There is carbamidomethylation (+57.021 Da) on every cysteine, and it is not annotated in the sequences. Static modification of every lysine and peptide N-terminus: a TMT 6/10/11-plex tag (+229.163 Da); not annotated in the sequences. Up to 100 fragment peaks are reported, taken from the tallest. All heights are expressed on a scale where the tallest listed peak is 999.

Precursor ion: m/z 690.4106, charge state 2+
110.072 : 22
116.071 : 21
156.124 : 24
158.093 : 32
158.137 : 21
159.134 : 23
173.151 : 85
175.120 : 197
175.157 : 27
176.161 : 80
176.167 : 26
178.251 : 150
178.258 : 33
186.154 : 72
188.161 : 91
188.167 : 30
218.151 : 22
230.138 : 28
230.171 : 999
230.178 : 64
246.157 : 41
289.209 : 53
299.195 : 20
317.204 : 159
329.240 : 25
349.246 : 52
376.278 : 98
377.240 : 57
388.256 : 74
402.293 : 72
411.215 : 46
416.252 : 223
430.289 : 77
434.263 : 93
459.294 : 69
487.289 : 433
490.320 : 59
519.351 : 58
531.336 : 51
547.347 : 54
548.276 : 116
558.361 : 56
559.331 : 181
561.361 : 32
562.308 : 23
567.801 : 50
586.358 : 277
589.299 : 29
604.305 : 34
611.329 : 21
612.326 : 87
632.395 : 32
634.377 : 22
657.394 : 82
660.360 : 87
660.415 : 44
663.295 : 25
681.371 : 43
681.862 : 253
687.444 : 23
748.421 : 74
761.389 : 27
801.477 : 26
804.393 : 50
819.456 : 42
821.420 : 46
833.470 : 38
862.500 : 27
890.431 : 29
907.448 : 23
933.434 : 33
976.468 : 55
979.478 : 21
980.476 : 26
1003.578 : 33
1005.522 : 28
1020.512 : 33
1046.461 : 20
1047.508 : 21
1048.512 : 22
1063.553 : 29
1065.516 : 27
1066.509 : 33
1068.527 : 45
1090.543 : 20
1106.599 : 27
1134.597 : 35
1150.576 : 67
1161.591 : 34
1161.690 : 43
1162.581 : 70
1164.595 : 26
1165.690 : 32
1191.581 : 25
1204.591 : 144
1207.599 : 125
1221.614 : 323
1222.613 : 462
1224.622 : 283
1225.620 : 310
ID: FGLSNAANK
Assignment confidence: 0.90
Modifications: only the fixed ones
Chemical formula: C56[13C]8H104N14[15N]2O17
Precursor mass error: +6.7 ppm
Bond coverage: 8 of 8
Neutral mass: 1378.807 Da
Residues the ladder does not order: none
Identified fragments: 376.28: y1 +K; 490.32: y2 +N; 561.36: y3 +A; 632.40: y4 +A; 833.47: y6 +SN; 1003.58: y8 +GL; 377.24: b1 +F; 434.26: b2 +G; 547.35: b3 +L; 634.38: b4 +S; 748.42: b5 +N; 819.46: b6 +A; 416.25: b2-H2O; 349.25: a1; 519.35: a3; 230.17: cleaved tag

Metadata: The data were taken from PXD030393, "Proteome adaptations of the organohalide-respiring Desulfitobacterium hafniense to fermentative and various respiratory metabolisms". The sample was prepared from Desulfitobacterium hafniense DCB-2. The protein sample was treated with trypsin for digestion. Data were collected with HCD fragmentation on Orbitrap Fusion Lumos.